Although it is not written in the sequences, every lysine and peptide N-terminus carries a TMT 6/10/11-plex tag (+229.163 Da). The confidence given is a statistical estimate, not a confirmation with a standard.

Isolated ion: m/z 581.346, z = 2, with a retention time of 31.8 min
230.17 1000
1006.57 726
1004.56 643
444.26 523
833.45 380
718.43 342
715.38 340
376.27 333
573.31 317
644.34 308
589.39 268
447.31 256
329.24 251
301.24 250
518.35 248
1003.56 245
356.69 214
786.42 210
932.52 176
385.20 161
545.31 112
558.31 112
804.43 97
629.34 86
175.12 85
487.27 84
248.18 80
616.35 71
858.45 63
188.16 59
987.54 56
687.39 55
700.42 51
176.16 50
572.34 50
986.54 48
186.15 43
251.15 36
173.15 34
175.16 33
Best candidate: VDEAAAK - 0.99
Modified residues: only the fixed ones
Elemental formula: C45[13C]8H90N10[15N]2O16
Monoisotopic mass: 1160.6807 Da
Backbone bonds with an ion: 6 of 6
Protein: Anon1A4 (Df31, O16043)
Protein's organism: Drosophila melanogaster
Explained peaks: 230.17 = whole tag, 301.24 = a1, 329.24 = b1, 376.27 = y1, 444.26 = b2, 447.31 = y2, 518.35 = y3, 545.31 = a3, 572.34 = p-18^2+, 573.31 = b3, 589.39 = y4, 616.35 = a4, 644.34 = b4, 687.39 = a5, 700.42 = y5-18, 715.38 = b5, 718.43 = y5, 786.42 = b6, 833.45 = y6

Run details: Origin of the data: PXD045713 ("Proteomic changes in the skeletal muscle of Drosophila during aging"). Organism of origin: Drosophila melanogaster. The sample: run type: fraction series; strain: w1118; material: thorax (skeletal muscle), male; mixed conditions: age 1 week and 8 weeks; fraction: 5. Enzymatic digestion was performed using trypsin. Acquisition details: instrument Orbitrap Fusion, fragmentation HCD.